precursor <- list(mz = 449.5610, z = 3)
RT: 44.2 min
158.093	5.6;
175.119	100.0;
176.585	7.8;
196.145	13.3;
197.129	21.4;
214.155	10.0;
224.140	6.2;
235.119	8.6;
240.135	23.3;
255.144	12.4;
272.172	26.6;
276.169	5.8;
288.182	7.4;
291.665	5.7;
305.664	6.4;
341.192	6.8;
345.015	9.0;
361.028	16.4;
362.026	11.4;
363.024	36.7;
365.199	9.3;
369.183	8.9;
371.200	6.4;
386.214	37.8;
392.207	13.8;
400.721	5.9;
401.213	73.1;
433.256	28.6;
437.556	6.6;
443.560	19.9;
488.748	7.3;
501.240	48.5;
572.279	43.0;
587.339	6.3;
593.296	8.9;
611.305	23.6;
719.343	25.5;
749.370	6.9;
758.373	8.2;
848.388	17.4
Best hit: QIEKEFADNPR 0.99
Modified residues: none; Formula: C58H91N17O20; Mass error: -1.1 ppm; Organism: Streptococcus pneumoniae; Neutral mass: 1345.661 Da; Order not shown by the fragments: Q1-E3
Fragment matches:
ion	m/z
y1-NH3	158.09
y1	175.12
a2	214.16
b2-H2O	224.14
y2-NH3	255.14
y2	272.17
b5-H2O^2	305.66
y3-NH3	369.18
y3	386.21
prec-H2O^3	443.56
y8^2	488.75
y4	501.24
y5	572.28
b5-NH3	611.31
y6	719.34
b6-NH3	758.37
y7	848.39

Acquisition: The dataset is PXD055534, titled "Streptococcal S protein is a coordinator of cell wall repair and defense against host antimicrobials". In terms of species, the sample is from Streptococcus pneumoniae D39. Proteolysis: trypsin. What were the spectra measured on? Orbitrap Exploris 480.